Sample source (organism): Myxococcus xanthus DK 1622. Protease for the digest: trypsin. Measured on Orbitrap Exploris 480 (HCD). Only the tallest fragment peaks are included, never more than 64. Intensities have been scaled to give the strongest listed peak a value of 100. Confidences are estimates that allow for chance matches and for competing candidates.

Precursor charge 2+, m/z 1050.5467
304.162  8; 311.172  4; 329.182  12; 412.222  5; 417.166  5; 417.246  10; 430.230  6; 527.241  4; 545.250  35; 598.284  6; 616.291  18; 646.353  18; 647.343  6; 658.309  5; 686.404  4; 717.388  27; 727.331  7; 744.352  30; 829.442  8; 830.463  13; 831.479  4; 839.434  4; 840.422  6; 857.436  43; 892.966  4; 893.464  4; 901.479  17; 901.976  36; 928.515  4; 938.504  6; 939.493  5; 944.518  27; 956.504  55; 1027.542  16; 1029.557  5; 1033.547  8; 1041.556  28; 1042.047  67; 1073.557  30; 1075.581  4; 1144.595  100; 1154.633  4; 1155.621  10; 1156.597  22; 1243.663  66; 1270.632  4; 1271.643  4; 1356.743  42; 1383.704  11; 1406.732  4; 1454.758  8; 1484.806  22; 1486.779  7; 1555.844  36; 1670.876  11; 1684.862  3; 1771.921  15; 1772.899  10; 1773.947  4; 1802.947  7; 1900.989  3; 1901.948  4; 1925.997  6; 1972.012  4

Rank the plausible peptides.
KAETDAQLVAENIATQLER (prob. 0.99)

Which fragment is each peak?
304.162 (y2) | 311.172 (b3-H2O) | 329.182 (b3) | 412.222 (b4-H2O) | 417.246 (y3) | 430.230 (b4) | 527.241 (b5-H2O) | 545.250 (b5) | 598.284 (b6-H2O) | 616.291 (b6) | 646.353 (y5) | 717.388 (y6) | 727.331 (b7-NH3) | 744.352 (b7) | 829.442 (a8) | 830.463 (y7) | 839.434 (b8-H2O) | 857.436 (b8) | 928.515 (a9) | 938.504 (b9-H2O) | 944.518 (y8) | 956.504 (b9) | 1027.542 (b10) | 1041.556 (precursor-H2O²⁺) | 1042.047 (precursor-NH3²⁺) | 1073.557 (y9) | 1144.595 (y10) | 1156.597 (b11) | 1243.663 (y11) | 1270.632 (b12) | 1271.643 (b12 iso1) | 1356.743 (y12) | 1383.704 (b13) | 1454.758 (b14) | 1484.806 (y13) | 1555.844 (y14) | 1670.876 (y15) | 1771.921 (y16) | 1925.997 (b18) | 1972.012 (y18)

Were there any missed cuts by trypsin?
1, on the C-terminal side of K1.